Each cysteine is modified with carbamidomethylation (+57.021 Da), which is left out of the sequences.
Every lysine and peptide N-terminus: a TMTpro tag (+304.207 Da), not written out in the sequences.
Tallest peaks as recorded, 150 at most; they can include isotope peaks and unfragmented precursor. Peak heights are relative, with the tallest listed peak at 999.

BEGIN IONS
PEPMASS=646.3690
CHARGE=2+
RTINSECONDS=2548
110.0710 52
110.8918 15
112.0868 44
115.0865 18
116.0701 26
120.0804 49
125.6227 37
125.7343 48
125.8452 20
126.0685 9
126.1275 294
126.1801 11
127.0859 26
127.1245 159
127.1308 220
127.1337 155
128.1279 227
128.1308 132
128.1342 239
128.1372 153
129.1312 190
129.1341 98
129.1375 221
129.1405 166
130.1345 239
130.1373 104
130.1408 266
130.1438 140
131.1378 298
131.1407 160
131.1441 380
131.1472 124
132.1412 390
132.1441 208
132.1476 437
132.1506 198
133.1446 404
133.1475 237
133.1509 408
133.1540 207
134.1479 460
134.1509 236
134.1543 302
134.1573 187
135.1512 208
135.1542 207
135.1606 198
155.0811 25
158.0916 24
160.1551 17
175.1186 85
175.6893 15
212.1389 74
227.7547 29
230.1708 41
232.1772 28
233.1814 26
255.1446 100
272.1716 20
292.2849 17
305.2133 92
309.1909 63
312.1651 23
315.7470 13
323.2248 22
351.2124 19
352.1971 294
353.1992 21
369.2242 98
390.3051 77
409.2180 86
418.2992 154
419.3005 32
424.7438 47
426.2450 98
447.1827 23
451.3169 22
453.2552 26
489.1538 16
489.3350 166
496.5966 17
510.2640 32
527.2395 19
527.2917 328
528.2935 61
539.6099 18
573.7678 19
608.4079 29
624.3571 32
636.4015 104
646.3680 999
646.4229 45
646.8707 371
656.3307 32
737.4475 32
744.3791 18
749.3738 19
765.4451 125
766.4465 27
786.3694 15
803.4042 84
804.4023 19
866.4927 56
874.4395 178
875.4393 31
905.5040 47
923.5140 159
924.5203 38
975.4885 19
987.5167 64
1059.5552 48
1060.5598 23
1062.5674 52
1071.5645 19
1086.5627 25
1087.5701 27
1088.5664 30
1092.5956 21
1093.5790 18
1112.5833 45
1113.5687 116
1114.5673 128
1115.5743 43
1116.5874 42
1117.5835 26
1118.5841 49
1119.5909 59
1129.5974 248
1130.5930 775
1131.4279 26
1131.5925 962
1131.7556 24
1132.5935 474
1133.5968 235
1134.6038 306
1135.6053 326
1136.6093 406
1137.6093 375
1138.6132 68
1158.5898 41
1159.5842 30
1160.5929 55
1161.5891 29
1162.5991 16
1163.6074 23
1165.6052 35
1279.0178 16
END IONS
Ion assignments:
175.1186  y1
272.1716  y2
369.2242  y3
426.2450  y4
527.2917  y5
656.3307  y6
803.4042  y7
874.4395  y8
418.2992  b1
489.3350  b2
636.4015  b3
765.4451  b4
866.4927  b5
923.5140  b6
158.0916  y1-NH3
255.1446  y2-NH3
351.2124  y3-H2O
352.1971  y3-NH3
409.2180  y4-NH3
510.2640  y5-NH3
786.3694  y7-NH3
905.5040  b6-H2O
390.3051  a1
608.4079  a3
737.4475  a4
646.3680  p(2+)
112.0868  imm(R-NH3)
120.0804  imm(F)
305.2133  tag ion
126.1275  reporter ion
127.1245  reporter ion
127.1308  reporter ion
127.1337  reporter ion
128.1279  reporter ion
128.1308  reporter ion
128.1342  reporter ion
128.1372  reporter ion
129.1312  reporter ion
129.1341  reporter ion
129.1375  reporter ion
129.1405  reporter ion
130.1345  reporter ion
130.1373  reporter ion
130.1408  reporter ion
130.1438  reporter ion
131.1378  reporter ion
131.1407  reporter ion
131.1441  reporter ion
131.1472  reporter ion
132.1412  reporter ion
132.1441  reporter ion
132.1476  reporter ion
132.1506  reporter ion
133.1446  reporter ion
133.1475  reporter ion
133.1509  reporter ion
133.1540  reporter ion
134.1479  reporter ion
134.1509  reporter ion
134.1543  reporter ion
134.1573  reporter ion
135.1512  reporter ion
135.1542  reporter ion
135.1606  reporter ion
353.1992  y3-NH3 iso1
419.3005  b1 iso1
528.2935  y5 iso1
646.8707  p(2+) iso1
766.4465  b4 iso1
804.4023  y7 iso1
875.4393  y8 iso1
924.5203  b6 iso1
Sequence: LAFETGPPR
Conf.: confident
Could also be: none
Bonds covered: 8 of 8
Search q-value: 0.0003
Measured neutral mass: 1290.723 Da
Order taken from the database: none

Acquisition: Organism: Homo sapiens. Conditions of this sample: material: cells. The peptides result from digestion with trypsin. Tandem mass spectra were obtained by HCD.